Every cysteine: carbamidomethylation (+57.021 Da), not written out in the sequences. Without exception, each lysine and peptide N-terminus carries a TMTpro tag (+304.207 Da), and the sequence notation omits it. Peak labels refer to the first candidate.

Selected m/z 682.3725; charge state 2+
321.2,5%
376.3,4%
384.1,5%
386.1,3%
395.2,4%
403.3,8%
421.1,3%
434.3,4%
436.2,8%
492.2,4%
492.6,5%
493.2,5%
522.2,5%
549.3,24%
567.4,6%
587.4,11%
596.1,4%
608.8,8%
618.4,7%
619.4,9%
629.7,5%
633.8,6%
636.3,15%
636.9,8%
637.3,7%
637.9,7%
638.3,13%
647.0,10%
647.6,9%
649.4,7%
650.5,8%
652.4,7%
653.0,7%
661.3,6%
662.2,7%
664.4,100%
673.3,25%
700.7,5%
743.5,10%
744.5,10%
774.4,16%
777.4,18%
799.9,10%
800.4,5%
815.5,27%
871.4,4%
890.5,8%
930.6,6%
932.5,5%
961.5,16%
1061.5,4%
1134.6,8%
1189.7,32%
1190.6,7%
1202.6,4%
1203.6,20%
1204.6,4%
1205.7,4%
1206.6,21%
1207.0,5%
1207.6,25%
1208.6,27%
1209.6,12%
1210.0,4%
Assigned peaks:
y(3) 403.3
y(5) 587.4
y(7) 815.5
y(8) 930.6
b(1) 434.3
b(2) 549.3
b(4) 777.4
b(5) 890.5
b(6) 961.5
b(8) 1189.7
y(3)-17 386.1
p-18^2 673.3
b(8)+i 1190.6
Proposed peptide: EDVELALDR
Probability correct: 0.99
Theoretical neutral mass: 1362.7315 Da; Explained intensity: 27%; Bonds covered: 6 of 8; Observed mass: 1362.730 Da; Stretches of unproven order: V3-E4, L7-D8

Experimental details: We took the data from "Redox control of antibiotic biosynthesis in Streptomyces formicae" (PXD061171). Sample: Streptomyces formicae. Sample details: material: whole-cell biomass; medium: SFM agar; time: 5 days growth. Digestion: trypsin. Peptides were fragmented with CID and the spectra were recorded on Orbitrap Eclipse. Expect fragment mass errors of up to 0.5 m/z.